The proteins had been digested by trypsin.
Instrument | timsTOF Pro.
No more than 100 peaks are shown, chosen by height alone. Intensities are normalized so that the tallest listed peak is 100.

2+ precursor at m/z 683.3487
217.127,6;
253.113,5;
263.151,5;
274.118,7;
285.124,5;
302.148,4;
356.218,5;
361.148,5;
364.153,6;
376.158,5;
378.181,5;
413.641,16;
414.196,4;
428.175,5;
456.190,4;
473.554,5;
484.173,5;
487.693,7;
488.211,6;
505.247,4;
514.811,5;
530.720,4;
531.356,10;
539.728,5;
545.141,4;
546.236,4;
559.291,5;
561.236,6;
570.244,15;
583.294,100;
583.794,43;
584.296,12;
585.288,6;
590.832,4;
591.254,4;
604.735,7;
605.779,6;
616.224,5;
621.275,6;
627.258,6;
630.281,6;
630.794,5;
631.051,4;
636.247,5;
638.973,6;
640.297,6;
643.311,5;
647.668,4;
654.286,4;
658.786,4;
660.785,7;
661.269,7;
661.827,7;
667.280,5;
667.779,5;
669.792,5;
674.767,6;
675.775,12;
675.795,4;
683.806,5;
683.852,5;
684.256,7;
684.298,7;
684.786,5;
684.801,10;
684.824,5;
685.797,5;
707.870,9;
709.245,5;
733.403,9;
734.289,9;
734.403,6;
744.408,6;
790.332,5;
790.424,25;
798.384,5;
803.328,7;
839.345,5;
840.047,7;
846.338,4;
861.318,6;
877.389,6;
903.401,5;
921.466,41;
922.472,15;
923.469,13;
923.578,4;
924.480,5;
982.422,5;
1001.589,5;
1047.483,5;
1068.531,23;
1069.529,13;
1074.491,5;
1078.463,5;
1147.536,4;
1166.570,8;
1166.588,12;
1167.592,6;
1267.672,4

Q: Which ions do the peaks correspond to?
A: y11^2 = 583.294 | y11^2+i = 583.794 | y11^2+2i = 584.296 | y7 = 733.403 | y7+i = 734.403 | y8 = 790.424 | y9 = 921.466 | y9+i = 922.472 | y9+2i = 923.469 | y9+3i = 924.480 | y10 = 1068.531 | y10+i = 1069.529

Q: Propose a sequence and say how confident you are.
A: SIPFMGSDVSVVK [99%]

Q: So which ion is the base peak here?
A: The annotation at m/z 583.294 is y11^2, which stands for the last 11 residues (PFMGSDVSVVK), charge 2+.

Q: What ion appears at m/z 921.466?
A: Peak m/z 921.466 -> y9: the last 9 residues (MGSDVSVVK), charge 1+.

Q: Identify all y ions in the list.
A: y7, y8, y9, y10 and y11.

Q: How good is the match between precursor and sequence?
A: That is an error of -13.3 ppm, since the calculated m/z is 683.3578.